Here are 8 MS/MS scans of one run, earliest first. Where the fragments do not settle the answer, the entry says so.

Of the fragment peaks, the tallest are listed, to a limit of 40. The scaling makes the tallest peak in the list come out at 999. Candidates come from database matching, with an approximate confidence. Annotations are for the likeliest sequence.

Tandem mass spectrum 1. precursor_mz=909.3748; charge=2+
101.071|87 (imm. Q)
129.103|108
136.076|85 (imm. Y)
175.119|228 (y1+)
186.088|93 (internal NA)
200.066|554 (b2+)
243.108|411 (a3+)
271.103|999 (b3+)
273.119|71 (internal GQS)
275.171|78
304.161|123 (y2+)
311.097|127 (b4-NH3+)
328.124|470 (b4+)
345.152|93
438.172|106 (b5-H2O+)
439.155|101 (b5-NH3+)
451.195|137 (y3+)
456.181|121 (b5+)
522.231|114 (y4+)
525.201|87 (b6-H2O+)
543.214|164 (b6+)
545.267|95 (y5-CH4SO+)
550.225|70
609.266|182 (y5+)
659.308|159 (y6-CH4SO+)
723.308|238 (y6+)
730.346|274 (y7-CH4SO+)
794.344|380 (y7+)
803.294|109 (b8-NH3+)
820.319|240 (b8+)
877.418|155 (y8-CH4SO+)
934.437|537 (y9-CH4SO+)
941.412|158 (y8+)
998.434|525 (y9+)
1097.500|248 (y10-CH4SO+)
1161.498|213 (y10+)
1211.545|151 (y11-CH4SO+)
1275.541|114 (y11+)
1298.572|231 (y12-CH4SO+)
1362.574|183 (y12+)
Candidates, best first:
#1 [+27.9949]-GNAGQSNYGFANSAM[+15.9949]ER, 0.80
#2 another sequence or form, 0.20
Neutral mass: 1816.735 Da

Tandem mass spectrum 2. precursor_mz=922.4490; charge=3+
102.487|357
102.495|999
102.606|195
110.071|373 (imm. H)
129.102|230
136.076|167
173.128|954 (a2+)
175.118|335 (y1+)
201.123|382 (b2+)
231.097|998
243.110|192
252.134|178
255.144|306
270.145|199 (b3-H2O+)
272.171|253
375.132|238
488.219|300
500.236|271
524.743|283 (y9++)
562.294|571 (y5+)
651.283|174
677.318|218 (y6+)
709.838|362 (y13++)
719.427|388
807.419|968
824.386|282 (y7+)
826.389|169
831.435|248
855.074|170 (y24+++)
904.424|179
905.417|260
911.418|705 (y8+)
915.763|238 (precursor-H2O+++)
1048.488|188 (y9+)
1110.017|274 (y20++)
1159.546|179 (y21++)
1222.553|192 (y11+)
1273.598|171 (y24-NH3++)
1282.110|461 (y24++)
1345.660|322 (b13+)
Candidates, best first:
#1 SLSGTVVSEREEAPVSSHSFDSSNVR as its M+2 isotope, 0.90
PTMs: none | Calculated monoisotopic mass: 2762.3107 Da | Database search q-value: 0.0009 | Taxon: Homo sapiens | Neutral mass: 2764.325 Da (M+2 peak)

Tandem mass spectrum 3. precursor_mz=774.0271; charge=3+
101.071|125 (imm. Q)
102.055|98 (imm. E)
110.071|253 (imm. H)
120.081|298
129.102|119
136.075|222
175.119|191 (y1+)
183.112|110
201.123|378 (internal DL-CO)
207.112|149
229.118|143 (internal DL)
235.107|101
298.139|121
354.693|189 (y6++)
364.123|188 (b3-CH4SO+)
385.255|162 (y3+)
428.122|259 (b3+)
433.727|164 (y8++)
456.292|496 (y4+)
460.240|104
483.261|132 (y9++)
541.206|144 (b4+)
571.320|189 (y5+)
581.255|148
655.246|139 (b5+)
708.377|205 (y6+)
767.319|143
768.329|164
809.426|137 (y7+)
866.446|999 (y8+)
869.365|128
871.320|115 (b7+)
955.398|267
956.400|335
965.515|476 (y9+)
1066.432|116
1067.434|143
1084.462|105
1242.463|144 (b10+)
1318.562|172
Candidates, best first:
#1 [+27.9949]-M[+15.9949]HDLNTDQENLVGTHDAPIR, 0.85
#2 another sequence or form, 0.15
PTMs: formylation on the N-terminus and oxidation on M1 | Calculated monoisotopic mass: 2319.0550 Da | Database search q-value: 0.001 | Taxon: Homo sapiens | Neutral mass: 2319.059 Da

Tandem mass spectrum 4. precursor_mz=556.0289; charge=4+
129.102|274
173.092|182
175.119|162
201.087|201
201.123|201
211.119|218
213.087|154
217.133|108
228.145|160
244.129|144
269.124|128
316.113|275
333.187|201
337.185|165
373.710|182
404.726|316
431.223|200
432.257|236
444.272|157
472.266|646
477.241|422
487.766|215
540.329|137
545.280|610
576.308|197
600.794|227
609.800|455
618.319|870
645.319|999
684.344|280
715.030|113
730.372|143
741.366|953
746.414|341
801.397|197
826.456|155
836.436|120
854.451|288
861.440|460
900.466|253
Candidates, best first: none found
Neutral mass: 2220.086 Da

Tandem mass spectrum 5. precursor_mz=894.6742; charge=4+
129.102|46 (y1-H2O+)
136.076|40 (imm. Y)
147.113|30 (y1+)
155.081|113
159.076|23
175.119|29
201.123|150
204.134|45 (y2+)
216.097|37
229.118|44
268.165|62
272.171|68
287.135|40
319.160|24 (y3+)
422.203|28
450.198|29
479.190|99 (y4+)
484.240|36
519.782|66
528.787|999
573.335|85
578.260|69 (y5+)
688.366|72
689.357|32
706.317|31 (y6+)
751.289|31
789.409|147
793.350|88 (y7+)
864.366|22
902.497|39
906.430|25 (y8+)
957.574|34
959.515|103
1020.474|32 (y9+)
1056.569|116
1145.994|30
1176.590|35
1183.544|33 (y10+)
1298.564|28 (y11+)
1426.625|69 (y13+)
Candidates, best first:
#1 YHGN[+0.9840]VMLLRAKTGGAYGEDLGADYNLSQVC[+57.0215]DGK as its M+2 isotope, 0.75
#2 YHGNVMLLRAKTGGAYGEDLGADYNLSQVC[+57.0215]DGK as its M+3 isotope, 0.10
Deamidation and a 13C precursor both add about 1 Da.
Taxon: Homo sapiens | Neutral mass: 3574.668 Da (M+2 peak)

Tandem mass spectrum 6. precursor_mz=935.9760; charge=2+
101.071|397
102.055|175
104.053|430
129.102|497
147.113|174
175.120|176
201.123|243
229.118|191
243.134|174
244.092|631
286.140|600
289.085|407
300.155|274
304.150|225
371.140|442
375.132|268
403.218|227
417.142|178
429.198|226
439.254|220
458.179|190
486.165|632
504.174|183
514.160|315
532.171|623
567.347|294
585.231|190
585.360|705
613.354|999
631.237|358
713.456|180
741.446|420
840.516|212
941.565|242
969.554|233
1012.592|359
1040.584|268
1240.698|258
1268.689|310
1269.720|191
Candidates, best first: no reliable match
Neutral mass: 1869.937 Da

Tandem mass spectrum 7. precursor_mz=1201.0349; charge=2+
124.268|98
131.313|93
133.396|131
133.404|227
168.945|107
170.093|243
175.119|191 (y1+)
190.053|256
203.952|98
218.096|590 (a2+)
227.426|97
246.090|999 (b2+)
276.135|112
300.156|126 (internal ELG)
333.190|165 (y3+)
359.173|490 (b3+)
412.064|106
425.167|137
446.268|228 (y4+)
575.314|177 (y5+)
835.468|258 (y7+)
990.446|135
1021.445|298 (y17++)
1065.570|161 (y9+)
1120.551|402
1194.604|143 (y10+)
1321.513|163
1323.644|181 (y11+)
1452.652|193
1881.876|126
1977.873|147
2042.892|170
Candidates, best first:
#1 NMIPDTEM[+15.9949]EEETEFLELGTR as its M+1 isotope, 0.99
PTMs: oxidation on M8 | Calculated monoisotopic mass: 2399.0509 Da | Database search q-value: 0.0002 | Taxon: Homo sapiens | Neutral mass: 2400.055 Da (M+1 peak)

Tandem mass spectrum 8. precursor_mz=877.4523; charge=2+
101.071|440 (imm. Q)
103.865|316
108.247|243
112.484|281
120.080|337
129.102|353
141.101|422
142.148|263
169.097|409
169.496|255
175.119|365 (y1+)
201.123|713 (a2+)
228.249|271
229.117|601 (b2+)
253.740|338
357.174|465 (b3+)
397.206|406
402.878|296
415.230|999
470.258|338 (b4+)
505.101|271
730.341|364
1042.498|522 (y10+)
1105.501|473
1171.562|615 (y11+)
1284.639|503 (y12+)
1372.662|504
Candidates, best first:
#1 DLQLLEDGDLTVIGD[-18.0106]R, 0.10
#2 DLQLLED[-18.0106]GDLTVIGDR, 0.10
#3 DLQLLEDGD[-18.0106]LTVIGDR, 0.10
#4 another sequence or form, 0.70
The doubt is over which residue is modified.
Neutral mass: 1752.890 Da

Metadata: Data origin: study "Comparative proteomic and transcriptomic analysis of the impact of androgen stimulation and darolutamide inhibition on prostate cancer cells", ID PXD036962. Organism(s): Homo sapiens. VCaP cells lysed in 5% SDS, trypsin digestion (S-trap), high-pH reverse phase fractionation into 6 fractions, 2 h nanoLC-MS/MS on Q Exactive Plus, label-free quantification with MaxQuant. Recorded for this sample: strain: VCaP; material: prostate cancer cell line. Peptides were produced with trypsin as the protease. Acquisition details: instrument Q Exactive Plus, fragmentation HCD.